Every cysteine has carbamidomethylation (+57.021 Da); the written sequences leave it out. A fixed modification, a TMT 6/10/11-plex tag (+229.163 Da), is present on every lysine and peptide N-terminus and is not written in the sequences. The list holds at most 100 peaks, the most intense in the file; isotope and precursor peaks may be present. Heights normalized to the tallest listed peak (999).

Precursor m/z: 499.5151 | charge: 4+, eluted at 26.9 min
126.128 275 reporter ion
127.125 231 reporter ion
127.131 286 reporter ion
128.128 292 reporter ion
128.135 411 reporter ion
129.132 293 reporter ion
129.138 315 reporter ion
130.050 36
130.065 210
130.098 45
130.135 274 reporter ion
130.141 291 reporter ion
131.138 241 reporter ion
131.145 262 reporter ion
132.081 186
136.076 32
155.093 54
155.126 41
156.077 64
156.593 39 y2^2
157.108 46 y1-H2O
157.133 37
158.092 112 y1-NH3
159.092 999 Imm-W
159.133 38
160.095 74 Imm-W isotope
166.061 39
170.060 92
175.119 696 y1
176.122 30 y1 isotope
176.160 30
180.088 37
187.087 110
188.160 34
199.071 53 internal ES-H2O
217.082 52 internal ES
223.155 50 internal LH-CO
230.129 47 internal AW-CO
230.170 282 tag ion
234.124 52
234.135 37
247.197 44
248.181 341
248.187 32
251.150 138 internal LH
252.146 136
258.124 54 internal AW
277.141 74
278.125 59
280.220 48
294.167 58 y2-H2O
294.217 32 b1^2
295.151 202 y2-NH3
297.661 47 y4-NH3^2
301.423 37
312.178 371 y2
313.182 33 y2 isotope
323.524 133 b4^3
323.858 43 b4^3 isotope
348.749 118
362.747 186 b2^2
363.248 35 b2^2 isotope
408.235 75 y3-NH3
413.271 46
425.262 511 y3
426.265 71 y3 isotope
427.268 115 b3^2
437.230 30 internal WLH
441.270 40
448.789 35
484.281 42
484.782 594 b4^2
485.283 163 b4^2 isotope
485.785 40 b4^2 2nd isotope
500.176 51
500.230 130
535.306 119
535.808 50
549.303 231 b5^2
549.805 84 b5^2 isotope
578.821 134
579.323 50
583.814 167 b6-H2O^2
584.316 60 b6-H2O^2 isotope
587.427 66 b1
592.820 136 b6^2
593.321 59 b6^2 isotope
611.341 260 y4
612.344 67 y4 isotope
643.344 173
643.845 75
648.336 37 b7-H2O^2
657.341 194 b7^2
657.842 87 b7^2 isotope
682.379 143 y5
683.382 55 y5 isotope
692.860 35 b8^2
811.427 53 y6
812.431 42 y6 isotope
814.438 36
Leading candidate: KHEDESEAWLHR (0.90)
Molecular formula: C82[13C]8H137N23[15N]2O26
Calculated mass: 1994.0376 Da
Cleavages seen: 11 of 11
Protein match: A-type potassium channel modulatory protein DPP6 (Dpp6, Q9Z218)
Residues: 360-371
Species: Mus musculus
Observed mass: 1994.031 Da
Order not fixed by the main ion series: none

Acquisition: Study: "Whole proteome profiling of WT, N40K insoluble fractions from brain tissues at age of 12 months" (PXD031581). The sample was prepared from Mus musculus. The sample: run type: fraction series; material: hippocampus; time: 12 months of age; extract: RIPA-insoluble fraction (8 M urea, 2% SDS); tmt mix: wild type and N40K transgenic; fraction: 34. Protease used: trypsin. Spectra were recorded on Q Exactive HF using HCD fragmentation.